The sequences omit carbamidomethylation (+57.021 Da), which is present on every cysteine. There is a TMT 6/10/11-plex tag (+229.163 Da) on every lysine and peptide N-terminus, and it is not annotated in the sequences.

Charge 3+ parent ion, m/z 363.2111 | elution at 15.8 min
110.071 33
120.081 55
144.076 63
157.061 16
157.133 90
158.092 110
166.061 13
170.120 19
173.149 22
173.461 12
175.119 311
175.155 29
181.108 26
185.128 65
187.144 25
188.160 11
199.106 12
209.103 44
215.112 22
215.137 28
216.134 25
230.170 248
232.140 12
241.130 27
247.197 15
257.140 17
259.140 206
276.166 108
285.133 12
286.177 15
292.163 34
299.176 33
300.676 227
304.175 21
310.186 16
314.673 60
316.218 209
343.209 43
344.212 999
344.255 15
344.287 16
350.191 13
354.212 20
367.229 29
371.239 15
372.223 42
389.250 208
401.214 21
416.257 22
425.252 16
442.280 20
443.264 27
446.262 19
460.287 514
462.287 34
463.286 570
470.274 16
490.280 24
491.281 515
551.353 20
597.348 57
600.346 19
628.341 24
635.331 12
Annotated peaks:
110.071 → immonium H
120.081 → immonium F
157.133 → internal-AL-CO
158.092 → y1-NH3+
175.119 → y1+
181.108 → internal-HA-CO
185.128 → internal-AL
187.144 → internal-LT-CO
209.103 → internal-HA
215.137 → internal-LT
230.170 → tag ion
257.140 → internal-FH-CO
259.140 → y2-NH3+
276.166 → y2+
285.133 → internal-FH
286.177 → internal-ALT
299.176 → y5++
314.673 → b3++
316.218 → a1+
344.212 → b1+
350.191 → b4++
371.239 → y3-H2O+
372.223 → y3-NH3+
389.250 → y3+
442.280 → y4-H2O+
443.264 → y4-NH3+
460.287 → y4+
463.286 → a2+
491.281 → b2+
597.348 → y5+
600.346 → a3+
628.341 → b3+
Hits:
1. NFHALTR (99%)
PTMs: only the fixed ones
Monoisotopic mass: 1086.6137 Da
Precursor mass error: -2.1 ppm
Matched intensity: 84%
Bonds covered: 6 of 6
Measured neutral mass: 1086.611 Da

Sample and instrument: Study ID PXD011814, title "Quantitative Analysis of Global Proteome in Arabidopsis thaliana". Origin (species): Arabidopsis thaliana. Sample details: material: seedling. Cleaved with trypsin. For these measurements the instrument was Q Exactive and fragmentation was done by HCD.